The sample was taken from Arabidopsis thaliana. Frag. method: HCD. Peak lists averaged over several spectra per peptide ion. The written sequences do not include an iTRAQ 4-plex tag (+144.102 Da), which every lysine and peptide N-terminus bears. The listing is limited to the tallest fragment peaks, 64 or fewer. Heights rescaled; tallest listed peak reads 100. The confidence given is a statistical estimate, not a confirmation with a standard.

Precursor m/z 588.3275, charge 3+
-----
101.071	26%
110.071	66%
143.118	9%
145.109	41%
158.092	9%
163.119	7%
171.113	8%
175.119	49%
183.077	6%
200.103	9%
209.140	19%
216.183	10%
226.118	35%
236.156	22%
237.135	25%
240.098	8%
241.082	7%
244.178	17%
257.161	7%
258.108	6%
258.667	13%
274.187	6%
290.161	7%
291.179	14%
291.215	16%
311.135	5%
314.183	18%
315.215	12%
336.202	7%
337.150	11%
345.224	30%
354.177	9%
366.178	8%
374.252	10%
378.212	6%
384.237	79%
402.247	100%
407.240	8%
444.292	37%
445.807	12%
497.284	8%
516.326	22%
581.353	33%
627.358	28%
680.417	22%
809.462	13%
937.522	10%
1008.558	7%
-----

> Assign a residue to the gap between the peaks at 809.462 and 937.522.
Observed 128.060, residue mass 128.059, matched to glutamine (Q).

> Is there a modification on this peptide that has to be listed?
None.

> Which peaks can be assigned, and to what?
y_1 +R (175.119), y_2 +V (274.187), y_3 +A (345.224), y_4 +V (444.292), y_5 +H (581.353), y_5(2+) (291.179), y_6 +V (680.417), y_7 +E (809.462), y_8 +Q (937.522), y_9 +A (1008.558), b_1 +V (244.178), b_2 +A (315.215), b_3 +S (402.247), b_5 +PQ (627.358), y_1-NH3 (158.092), y_2-NH3 (257.161), b_3-H2O (384.237), a_1 (216.183), a_3 (374.252), int. VA-CO (143.118), int. VA (171.113), int. QA (200.103), int. VH-CO (209.140), int. PQ (226.118), int. VH (237.135), int. QE-H2O (240.098), int. QE (258.108), int. VHV (336.202), int. PQQ (354.177), int. EVH (366.178), int. VHVA (407.240), imm Q (101.071), imm H (110.071), whole tag (145.109)

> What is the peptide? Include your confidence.
VASPQQAQEVHVAVR [0.99]

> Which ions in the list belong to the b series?
b1, b2, b3 and b5.

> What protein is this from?
Triosephosphate isomerase, chloroplastic (TIM, Q9SKP6), residues 235 to 249.